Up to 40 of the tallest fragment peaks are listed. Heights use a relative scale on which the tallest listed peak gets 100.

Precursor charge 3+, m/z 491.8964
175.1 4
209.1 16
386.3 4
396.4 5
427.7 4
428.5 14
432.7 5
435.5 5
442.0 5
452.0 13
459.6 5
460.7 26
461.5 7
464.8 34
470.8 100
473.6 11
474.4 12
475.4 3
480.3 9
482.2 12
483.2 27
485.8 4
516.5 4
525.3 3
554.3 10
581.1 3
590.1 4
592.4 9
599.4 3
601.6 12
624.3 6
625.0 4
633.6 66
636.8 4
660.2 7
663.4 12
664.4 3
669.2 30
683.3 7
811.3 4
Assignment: HASEEEKAQM[+15.9949]AAR [0.99]
PTMs: oxidation on M10
Elemental formula: C58H96N20O23S
Matched intensity: 43%
Bonds covered: 8 of 12
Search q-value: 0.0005
Interpreted peaks:
633.6 → y11 2+
669.2 → y12 2+
460.7 → y8 2+
209.1 → b2
452.0 → y8-H2O 2+
663.4 → y6
554.3 → b5
592.4 → y5
683.3 → b6
624.3 → y11-H2O 2+
442.0 → b8 2+
396.4 → y7 2+
432.7 → b8-H2O 2+
175.1 → y1
811.3 → b7
525.3 → y9 2+
664.4 → y6 iso1

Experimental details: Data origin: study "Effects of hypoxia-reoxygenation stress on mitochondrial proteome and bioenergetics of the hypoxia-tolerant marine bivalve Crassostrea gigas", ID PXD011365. Source organism: Magallana gigas. Experimental condition: material: gill mitochondria. Protease for the digest: trypsin. MS/MS fragmentation: CID. Fragment masses are of low resolution, good to about 0.5 m/z.